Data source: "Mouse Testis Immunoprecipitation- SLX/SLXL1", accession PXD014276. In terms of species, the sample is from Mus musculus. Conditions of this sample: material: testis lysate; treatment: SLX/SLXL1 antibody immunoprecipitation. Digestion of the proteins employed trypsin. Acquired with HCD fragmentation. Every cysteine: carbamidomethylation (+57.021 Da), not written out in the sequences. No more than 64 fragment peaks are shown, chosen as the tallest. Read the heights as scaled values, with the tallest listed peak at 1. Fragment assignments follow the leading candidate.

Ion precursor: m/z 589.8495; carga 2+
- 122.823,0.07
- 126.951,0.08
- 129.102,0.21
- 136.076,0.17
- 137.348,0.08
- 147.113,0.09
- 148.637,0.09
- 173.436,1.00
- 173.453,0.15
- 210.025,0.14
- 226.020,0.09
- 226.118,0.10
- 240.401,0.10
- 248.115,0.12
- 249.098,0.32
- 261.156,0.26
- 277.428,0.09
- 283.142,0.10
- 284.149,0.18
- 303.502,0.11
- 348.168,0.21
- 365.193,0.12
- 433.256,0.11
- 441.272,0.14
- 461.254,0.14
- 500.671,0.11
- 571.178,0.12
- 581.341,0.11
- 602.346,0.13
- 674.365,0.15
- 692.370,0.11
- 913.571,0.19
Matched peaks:
mz,ion
147.113,y1 +K
261.156,y2 +N
602.346,y5 +DII
913.571,y8 +VLV
365.193,b3 +QHV
692.370,b6 +LVD
129.102,y1-H2O
248.115,b2-H2O
249.098,b2-NH3
348.168,b3-NH3
461.254,b4-NH3
674.365,b6-H2O
441.272,LVDI internal
Match: QHVLVDIINK, 99%
Intensity explained: 42%
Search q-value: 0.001
Protein's organism: Mus musculus
Order taken from the database: Q1-H2, L4-V5